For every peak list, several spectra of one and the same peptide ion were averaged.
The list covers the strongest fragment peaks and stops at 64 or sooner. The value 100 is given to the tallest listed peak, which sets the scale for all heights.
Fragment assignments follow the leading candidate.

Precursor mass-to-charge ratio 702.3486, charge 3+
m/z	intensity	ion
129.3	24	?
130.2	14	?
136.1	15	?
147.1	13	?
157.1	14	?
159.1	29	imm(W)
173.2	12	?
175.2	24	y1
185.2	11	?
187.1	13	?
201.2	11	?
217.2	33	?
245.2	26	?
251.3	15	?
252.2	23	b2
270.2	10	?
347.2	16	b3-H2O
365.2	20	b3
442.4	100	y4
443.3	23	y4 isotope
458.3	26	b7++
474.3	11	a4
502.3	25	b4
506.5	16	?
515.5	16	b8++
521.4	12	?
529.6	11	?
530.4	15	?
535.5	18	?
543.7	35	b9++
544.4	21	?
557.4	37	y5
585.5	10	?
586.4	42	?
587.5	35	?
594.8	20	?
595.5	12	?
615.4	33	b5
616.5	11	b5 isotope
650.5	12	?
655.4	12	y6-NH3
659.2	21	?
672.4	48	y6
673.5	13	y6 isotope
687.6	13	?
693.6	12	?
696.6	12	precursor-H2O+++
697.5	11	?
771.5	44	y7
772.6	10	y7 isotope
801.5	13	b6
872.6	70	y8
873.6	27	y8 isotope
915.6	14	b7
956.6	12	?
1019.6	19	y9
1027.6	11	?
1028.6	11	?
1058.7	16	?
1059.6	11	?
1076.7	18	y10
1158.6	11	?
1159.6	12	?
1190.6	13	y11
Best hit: HNIHLWNNGFTVDDGPLR
ID confidence: secure, 99%
Close rivals: none in contention
Calculated monoisotopic mass: 2104.0239 Da
Share of listed intensity explained: 56%
Bonds covered: 14 of 17
Residues the ladder does not order: H1-N2, G15-L17

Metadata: Sample species: Zea mays. Fragmentation | HCD. Fragment masses are of low resolution, good to about 0.5 m/z.